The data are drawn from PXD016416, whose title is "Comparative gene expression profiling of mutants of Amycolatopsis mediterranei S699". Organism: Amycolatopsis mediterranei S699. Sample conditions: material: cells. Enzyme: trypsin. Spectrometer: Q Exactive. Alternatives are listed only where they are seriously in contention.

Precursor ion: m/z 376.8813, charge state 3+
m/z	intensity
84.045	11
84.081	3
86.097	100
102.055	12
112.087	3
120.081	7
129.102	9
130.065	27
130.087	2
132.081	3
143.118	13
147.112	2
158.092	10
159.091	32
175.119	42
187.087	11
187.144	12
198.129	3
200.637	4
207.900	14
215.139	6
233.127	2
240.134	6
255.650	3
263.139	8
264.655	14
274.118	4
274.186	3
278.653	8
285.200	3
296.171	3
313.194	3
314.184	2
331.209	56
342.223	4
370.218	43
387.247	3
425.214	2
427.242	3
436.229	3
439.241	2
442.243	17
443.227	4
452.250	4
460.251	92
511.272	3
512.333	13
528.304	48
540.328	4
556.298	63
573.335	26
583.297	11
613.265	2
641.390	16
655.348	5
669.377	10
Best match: RGVGWLEGVR, 99%
Chemical formula: C50H81N17O13
Monoisotopic mass: 1127.6200 Da
Precursor mass error: +1.9 ppm
Share of listed intensity explained: 75%
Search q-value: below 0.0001
Taxon: Amycolatopsis mediterranei
Observed mass: 1127.622 Da
Peaks accounted for: 86.097 L/I immonium; 460.251 y4; 556.298 b5; 331.209 y3; 528.304 a5; 370.218 b4; 175.119 y1; 159.091 W immonium; 573.335 y5; 442.243 y4-H2O; 641.390 a6; 102.055 E immonium; 84.045 E-H2O immonium; 669.377 b6; 158.092 y1-NH3; 278.653 b5++; 342.223 a4; 443.227 y4-NH3; 274.186 y2; 313.194 b3; 112.087 R-NH3 immonium; 285.200 a3; 296.171 b3-NH3; 314.184 y3-NH3